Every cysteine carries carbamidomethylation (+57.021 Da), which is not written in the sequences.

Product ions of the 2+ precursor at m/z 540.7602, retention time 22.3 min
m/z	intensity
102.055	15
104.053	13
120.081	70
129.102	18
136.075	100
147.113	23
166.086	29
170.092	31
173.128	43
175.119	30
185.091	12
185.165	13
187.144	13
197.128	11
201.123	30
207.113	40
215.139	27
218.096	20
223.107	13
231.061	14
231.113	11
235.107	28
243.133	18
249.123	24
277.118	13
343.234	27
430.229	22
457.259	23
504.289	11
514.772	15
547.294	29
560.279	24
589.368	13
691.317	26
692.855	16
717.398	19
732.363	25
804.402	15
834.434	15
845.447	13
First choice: EFLMEQQR
Estimated confidence: 0.95
Precursor mass error: -1.0 ppm | Intensity explained: 24% | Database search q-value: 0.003 | Organism: Homo sapiens | Observed mass: 1079.506 Da
Assigned peaks: 175.119 = y1 +R, 560.279 = y4 +EQQ, 691.317 = y5 +M, 804.402 = y6 +L, 277.118 = b2 +EF, 102.055 = a1, 249.123 = a2, 104.053 = imm. M, 120.081 = imm. F

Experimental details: The sample was prepared from Homo sapiens. Sample conditions: strain: HEK293T; material: cell lysate; extract: anti-FLAG immunoprecipitate, 3×FLAG peptide eluate; time: 48 h after transfection. The protease used was trypsin. The instrument in this experiment was Q Exactive HF; ions were fragmented by HCD.